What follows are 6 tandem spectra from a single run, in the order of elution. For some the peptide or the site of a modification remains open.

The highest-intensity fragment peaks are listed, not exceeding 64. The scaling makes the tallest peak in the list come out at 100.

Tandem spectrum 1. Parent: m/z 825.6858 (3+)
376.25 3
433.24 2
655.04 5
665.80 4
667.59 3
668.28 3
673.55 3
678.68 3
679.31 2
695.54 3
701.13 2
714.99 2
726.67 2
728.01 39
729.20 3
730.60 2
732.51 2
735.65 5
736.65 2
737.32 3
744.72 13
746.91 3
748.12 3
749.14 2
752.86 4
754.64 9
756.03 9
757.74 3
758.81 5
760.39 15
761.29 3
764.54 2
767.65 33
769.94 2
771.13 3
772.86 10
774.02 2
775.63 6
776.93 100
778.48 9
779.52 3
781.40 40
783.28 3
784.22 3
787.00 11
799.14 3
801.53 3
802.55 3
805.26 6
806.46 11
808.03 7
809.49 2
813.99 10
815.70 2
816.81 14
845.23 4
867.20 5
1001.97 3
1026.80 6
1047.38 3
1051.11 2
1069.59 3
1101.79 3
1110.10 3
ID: no peptide assigned

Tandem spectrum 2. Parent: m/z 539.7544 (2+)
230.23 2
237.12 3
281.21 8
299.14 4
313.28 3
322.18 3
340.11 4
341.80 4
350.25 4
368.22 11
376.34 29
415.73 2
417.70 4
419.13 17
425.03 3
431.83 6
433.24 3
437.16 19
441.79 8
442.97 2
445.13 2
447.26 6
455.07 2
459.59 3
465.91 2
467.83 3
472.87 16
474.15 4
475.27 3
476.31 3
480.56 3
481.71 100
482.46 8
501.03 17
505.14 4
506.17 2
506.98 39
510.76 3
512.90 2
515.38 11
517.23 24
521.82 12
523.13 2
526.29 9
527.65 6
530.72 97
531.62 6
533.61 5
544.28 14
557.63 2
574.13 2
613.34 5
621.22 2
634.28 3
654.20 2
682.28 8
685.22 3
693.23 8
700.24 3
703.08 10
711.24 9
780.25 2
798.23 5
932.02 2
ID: unidentified

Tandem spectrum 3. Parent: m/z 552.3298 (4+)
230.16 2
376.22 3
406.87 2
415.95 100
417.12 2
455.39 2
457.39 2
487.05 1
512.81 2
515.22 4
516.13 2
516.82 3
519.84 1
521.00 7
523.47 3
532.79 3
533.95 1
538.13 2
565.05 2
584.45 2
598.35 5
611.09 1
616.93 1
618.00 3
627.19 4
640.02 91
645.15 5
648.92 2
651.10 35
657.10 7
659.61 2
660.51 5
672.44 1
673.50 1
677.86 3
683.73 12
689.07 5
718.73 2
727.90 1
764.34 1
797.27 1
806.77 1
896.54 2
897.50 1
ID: [TMT6plex]-GEVPPK[TMT6plex]ET[Phospho]PK[TMT6plex]K[TMT6plex]
Estimated probability: 60%
Ion assignments: y1+ = 376.22, y3++ or b2+ = 415.95, b3+ = 515.22, b3+ M+1 = 516.13, b7++ = 598.35, b8-H3PO4++ = 640.02

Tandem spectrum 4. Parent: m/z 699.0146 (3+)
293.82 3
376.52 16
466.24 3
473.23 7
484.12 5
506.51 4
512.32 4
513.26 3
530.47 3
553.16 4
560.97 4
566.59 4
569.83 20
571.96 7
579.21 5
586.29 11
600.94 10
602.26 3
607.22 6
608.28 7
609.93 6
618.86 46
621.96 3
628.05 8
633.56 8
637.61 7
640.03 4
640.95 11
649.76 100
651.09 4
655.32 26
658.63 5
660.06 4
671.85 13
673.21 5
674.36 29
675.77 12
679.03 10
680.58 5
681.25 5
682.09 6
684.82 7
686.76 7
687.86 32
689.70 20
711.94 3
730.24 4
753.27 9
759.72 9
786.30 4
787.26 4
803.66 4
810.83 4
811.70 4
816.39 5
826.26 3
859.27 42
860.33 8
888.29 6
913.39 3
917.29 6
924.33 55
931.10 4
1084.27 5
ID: unidentified

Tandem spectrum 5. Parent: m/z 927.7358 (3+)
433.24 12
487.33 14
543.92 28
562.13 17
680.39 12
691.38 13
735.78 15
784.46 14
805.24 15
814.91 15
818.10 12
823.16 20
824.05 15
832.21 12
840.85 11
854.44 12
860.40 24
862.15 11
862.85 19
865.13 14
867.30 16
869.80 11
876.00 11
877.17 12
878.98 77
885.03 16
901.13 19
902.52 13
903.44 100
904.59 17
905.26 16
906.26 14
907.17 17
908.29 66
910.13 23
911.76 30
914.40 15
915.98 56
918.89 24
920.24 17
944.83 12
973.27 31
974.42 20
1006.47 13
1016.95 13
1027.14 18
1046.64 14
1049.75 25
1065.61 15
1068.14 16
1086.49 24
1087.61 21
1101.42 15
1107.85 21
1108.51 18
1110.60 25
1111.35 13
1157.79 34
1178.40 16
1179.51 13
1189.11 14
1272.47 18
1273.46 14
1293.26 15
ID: [TMT6plex]-GDSIEEILADSEDEEDNEEEER
Estimated probability: 99%
Ion assignments: y3+ = 433.24, y4+ = 562.13, b11++ = 680.39, y5+ = 691.38, y6+ = 805.24, b6+ = 860.40, y7+ = 920.24, b7+ = 973.27, b7+ M+1 = 974.42, b8+ = 1086.49, b18++ = 1110.60, b9+ = 1157.79, y9+ = 1178.40, y9+ M+1 = 1179.51, b10+ = 1272.47, b10+ M+1 = 1273.46, y10+ = 1293.26

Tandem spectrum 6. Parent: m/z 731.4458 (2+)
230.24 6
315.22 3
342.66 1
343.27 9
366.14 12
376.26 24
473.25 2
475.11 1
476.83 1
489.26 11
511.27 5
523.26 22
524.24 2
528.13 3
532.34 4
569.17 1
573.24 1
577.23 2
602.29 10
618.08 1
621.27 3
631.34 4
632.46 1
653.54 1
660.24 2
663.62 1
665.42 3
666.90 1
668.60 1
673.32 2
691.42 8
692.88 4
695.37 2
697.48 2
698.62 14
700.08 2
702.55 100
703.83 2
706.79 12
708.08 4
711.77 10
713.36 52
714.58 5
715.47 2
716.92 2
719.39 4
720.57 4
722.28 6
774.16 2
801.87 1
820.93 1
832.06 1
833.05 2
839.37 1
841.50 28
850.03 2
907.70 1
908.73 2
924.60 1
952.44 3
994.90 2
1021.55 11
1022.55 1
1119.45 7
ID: [TMT6plex]-IPT[Phospho]PIVGVK[TMT6plex]
Estimated probability: 95%
Ion assignments: a1+ = 315.22, b1+ = 343.27, y1+ = 376.26, y8-H3PO4++ = 511.27, b3-H3PO4+ = 523.26, b3-H3PO4+ M+1 = 524.24, y3+ = 532.34, b3+ = 621.27, y4+ = 631.34, y4+ M+1 = 632.46, y6+ = 841.50, y7-H3PO4+ = 924.60, y8-H3PO4+ = 1021.55, y8+ = 1119.45

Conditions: The sample material stems from Homo sapiens. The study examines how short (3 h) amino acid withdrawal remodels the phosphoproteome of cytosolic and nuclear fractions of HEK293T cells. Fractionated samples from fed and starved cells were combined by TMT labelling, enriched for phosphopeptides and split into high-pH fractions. Nuclear/cytosolic fractionation; LysC/trypsin digestion, TMT labelling and pooling, Fe-NTA phosphopeptide enrichment, high-pH reversed-phase fractionation (6 fractions); nanoLC on Accucore150 C18, Orbitrap Fusion Lumos, SPS-MS3 TMT. Recorded for this sample: strain: HEK293T; material: cells; extract: phosphopeptide enrichment (Fe-NTA); fraction: 1. Digested with trypsin. Which instrument and fragmentation? Orbitrap Fusion Lumos and CID. Fragments were measured at unit resolution, so match them within 0.5 m/z.